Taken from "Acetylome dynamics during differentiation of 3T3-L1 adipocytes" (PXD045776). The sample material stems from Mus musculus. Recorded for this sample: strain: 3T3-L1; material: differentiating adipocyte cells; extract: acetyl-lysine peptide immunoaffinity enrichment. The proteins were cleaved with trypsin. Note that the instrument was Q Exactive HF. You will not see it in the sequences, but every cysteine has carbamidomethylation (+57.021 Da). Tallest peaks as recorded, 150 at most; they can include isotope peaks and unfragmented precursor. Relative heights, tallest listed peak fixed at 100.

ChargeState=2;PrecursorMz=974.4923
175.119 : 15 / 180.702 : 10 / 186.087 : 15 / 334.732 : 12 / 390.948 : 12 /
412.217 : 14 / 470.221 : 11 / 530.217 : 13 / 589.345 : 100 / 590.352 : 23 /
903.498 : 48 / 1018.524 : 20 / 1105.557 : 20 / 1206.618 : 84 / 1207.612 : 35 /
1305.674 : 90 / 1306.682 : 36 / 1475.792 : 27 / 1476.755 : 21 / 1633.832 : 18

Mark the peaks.
175.12 is y1, 589.35 is y4, 903.50 is y8, 1018.52 is y9, 1105.56 is y10, 1206.62 is y11, 1305.67 is y12, 1475.79 is y14, 1633.83 is y16, 186.09 is b2, 530.22 is b6, 590.35 is y4 M+1, 1207.61 is y11 M+1, 1306.68 is y12 M+1

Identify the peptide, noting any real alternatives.
  GQESAGIVTSDGSAVPK[Acetyl]FR: 0.99

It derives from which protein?
Amidophosphoribosyltransferase (Ppat, Q8CIH9), residues 44 to 62.

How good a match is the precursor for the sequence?
Theoretical m/z 974.4922; mass error +0.1 ppm.

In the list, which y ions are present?
y1, y4, y8, y9, y10, y11, y12, y14 and y16.

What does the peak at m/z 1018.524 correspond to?
Peak m/z 1018.524 -> y9: the last 9 residues (DGSAVPKFR), charge 1+.